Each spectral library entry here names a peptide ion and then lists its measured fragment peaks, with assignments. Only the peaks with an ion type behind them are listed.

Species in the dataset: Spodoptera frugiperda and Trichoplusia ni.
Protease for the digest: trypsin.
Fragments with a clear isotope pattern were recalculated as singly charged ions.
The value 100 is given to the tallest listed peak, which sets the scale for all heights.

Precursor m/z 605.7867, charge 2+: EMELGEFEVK
mz:120.0811 int:2.0 imm(F)
mz:129.1027 int:2.9 y1-H2O
mz:130.0864 int:3.5 y1-NH3
mz:147.1132 int:7.9 y1
mz:187.0718 int:6.1 GE internal
mz:215.1388 int:4.0 EL-CO internal
mz:225.1236 int:2.7 EL-H2O internal
mz:228.1709 int:1.6 y2-H2O
mz:233.0957 int:32.5 a2
mz:243.0801 int:21.9 b2-H2O
mz:243.1343 int:3.2 EL internal
mz:246.1816 int:14.9 y2
mz:261.0907 int:14.8 b2
mz:277.1184 int:10.6 EF internal
mz:300.1552 int:3.3 ELG internal
mz:334.1403 int:6.9 GEF internal
mz:357.2132 int:6.5 y3-H2O
mz:372.1231 int:22.4 b3-H2O
mz:375.2245 int:6.9 y3
mz:376.1853 int:3.5 FEV internal
mz:388.1476 int:1.4 EFE-H2O internal
mz:390.1330 int:7.3 b3
mz:406.1594 int:2.9 EFE internal
mz:429.1997 int:1.8 ELGE internal
mz:447.2231 int:1.2 LGEF internal
mz:463.1832 int:12.9 GEFE internal
mz:485.2079 int:2.7 b4-H2O
mz:522.2932 int:23.3 y4
mz:542.2291 int:2.8 b5-H2O
mz:633.3264 int:2.2 y5-H2O
mz:651.3359 int:10.0 y5
mz:671.2703 int:1.2 b6-H2O
mz:690.3495 int:2.2 y6-H2O
mz:708.3571 int:100.0 y6
mz:803.4357 int:1.1 y7-H2O
mz:821.4413 int:51.1 y7
mz:932.4722 int:14.9 y8-H2O
mz:950.4849 int:46.4 y8
mz:1081.5215 int:2.8 y9
Match probability: 99%

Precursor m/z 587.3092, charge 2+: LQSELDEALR
mz:175.1195 int:5.8 y1
mz:225.1235 int:8.3 b2-NH3
mz:242.1497 int:14.6 b2
mz:288.2044 int:1.8 y2
mz:329.1844 int:2.0 b3
mz:359.2421 int:4.4 y3
mz:488.2859 int:9.7 y4
mz:603.3106 int:10.8 y5
mz:716.3929 int:13.7 y6
mz:845.4357 int:11.6 y7
mz:914.4586 int:2.3 y8-H2O
mz:932.4698 int:100.0 y8
mz:1042.5176 int:9.4 y9-H2O
mz:1043.4949 int:14.0 y9-NH3
mz:1060.5397 int:3.8 y9
Match probability: 99%

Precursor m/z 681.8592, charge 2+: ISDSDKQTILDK
mz:129.1023 int:31.1 y1-H2O
mz:130.0863 int:8.3 y1-NH3
mz:147.1133 int:67.4 y1
mz:173.1282 int:29.7 a2
mz:201.1235 int:13.0 b2
mz:262.1400 int:76.1 y2
mz:375.2245 int:31.1 y3
mz:524.2856 int:14.4 y9 2+
mz:616.3067 int:10.5 y11-H2O 2+
mz:625.3190 int:100.0 y11 2+
mz:646.3045 int:16.3 b6
mz:672.8553 int:11.4 parent-H2O 2+
mz:673.3486 int:11.7 parent-NH3 2+
mz:717.4266 int:14.9 y6
mz:845.5093 int:15.0 y7
mz:875.4195 int:36.6 b8
mz:960.5248 int:14.1 y8
mz:988.4866 int:16.4 b9
mz:1047.5717 int:13.7 y9
mz:1162.5933 int:32.6 y10
mz:1249.6310 int:42.7 y11
Match probability: 99%

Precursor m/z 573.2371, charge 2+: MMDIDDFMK
mz:120.0810 int:8.9 imm(F)
mz:129.1025 int:5.8 y1-H2O
mz:147.1133 int:12.2 y1
mz:201.1244 int:5.4 DI-CO internal
mz:229.1178 int:4.3 DI internal
mz:235.0930 int:42.1 a2
mz:247.0752 int:3.8 MD internal
mz:263.0894 int:11.0 b2
mz:278.1536 int:18.4 y2
mz:360.1578 int:5.2 MDI internal
mz:378.1188 int:17.8 b3
mz:425.2266 int:8.3 y3
mz:459.1748 int:14.6 DIDD internal
mz:540.2512 int:13.0 y4
mz:655.2766 int:17.3 y5
mz:768.3657 int:21.4 y6
mz:883.3857 int:100.0 y7
mz:1014.4307 int:66.8 y8
Match probability: 99%

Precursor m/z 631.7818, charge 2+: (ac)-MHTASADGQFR
mz:120.0815 int:1.1 imm(F)
mz:146.0639 int:1.2 a1
mz:158.0924 int:1.4 y1-NH3
mz:175.1192 int:5.5 y1
mz:211.1207 int:1.6 HT-CO internal
mz:221.1036 int:1.8 HT-H2O internal
mz:239.1142 int:9.6 HT internal
mz:283.1235 int:2.3 a2
mz:293.1068 int:4.0 b2-H2O
mz:305.1608 int:2.5 y2-NH3
mz:311.1176 int:34.5 b2
mz:322.1866 int:1.3 y2
mz:384.1705 int:3.9 a3
mz:394.1548 int:9.2 b3-H2O
mz:412.1655 int:15.7 b3
mz:465.1918 int:9.3 b4-H2O
mz:483.2022 int:4.4 b4
mz:507.2681 int:38.9 y4
mz:552.2255 int:2.6 b5-H2O
mz:570.2344 int:3.3 b5
mz:605.2677 int:1.4 y5-NH3
mz:622.2961 int:5.4 y5
mz:693.3316 int:11.3 y6
mz:738.2880 int:2.4 b7-H2O
mz:756.3019 int:2.7 b7
mz:780.3647 int:41.1 y7
mz:833.3893 int:1.3 y8-H2O
mz:834.3777 int:1.7 y8-NH3
mz:851.4020 int:73.1 y8
mz:923.3622 int:1.1 b9-H2O
mz:934.4363 int:9.0 y9-H2O
mz:952.4495 int:100.0 y9
mz:1071.4980 int:52.8 y10-H2O
mz:1089.5089 int:29.2 y10
Match probability: 99%

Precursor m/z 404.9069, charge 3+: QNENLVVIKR
mz:158.0924 int:2.2 y1-NH3
mz:175.1192 int:21.9 y1
mz:185.1655 int:6.0 LV-CO internal
mz:200.1396 int:3.3 y3-NH3 2+
mz:208.6529 int:1.9 y3 2+
mz:213.1600 int:2.2 LV internal
mz:216.0976 int:2.1 NE-CO internal
mz:225.0983 int:3.7 b2-H2O
mz:226.0816 int:8.7 b2-NH3
mz:228.1352 int:2.0 NL internal
mz:243.1096 int:1.9 b2
mz:244.0929 int:5.8 NE internal
mz:286.1880 int:5.2 y2-NH3
mz:303.2142 int:14.2 y2
mz:354.1426 int:2.2 b3-H2O
mz:355.1256 int:2.8 b3-NH3
mz:372.1518 int:1.8 b3
mz:399.2727 int:2.9 y3-NH3
mz:416.2988 int:38.0 y3
mz:468.1845 int:16.6 b4-H2O
mz:486.1954 int:4.9 b4
mz:498.3438 int:4.2 y4-NH3
mz:515.3668 int:100.0 y4
mz:581.2673 int:15.3 b5-H2O
mz:582.2551 int:15.1 b5-NH3
mz:599.2787 int:2.7 b5
mz:614.4347 int:36.2 y5
mz:680.3366 int:3.5 b6-H2O
mz:727.5194 int:11.4 y6
mz:841.5590 int:1.9 y7
mz:952.5923 int:4.3 y8-H2O
Match probability: 99%